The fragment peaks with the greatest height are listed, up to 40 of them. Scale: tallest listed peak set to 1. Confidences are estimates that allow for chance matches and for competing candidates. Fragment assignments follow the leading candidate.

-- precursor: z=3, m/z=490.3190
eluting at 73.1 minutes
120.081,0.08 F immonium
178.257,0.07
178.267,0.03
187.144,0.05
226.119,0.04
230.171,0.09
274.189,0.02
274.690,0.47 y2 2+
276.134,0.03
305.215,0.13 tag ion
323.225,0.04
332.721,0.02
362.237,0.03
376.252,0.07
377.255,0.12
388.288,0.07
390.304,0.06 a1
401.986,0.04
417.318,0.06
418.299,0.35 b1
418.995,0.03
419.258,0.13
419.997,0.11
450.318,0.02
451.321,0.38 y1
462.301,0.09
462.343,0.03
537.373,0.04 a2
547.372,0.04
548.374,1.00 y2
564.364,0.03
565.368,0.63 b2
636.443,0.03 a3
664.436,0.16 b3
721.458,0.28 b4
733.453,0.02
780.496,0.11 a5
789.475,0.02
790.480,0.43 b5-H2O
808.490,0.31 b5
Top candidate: [+304.2071]-LFVGSIPK[+304.2071]
Match confidence: 99%
Mods: a TMTpro tag on the N-terminus and a TMTpro tag on K8
Molecular formula: C58[13C]14H119N11[15N]4O16
Theoretical neutral mass: 1467.9310 Da
Mass error: +2.8 ppm
Intensity explained: 77%
Backbone bonds with an ion: 7 of 7
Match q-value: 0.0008
Order taken from the database: none

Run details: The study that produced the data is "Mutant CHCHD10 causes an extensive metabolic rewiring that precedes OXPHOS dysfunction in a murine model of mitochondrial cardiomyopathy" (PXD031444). The specimen is from Mus musculus. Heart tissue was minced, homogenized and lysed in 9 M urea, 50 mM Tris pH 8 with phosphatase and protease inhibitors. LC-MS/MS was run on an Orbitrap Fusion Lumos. Conditions of this sample: material: heart. Proteins were digested with trypsin. Instrument: Orbitrap Fusion Lumos (fragmentation by HCD).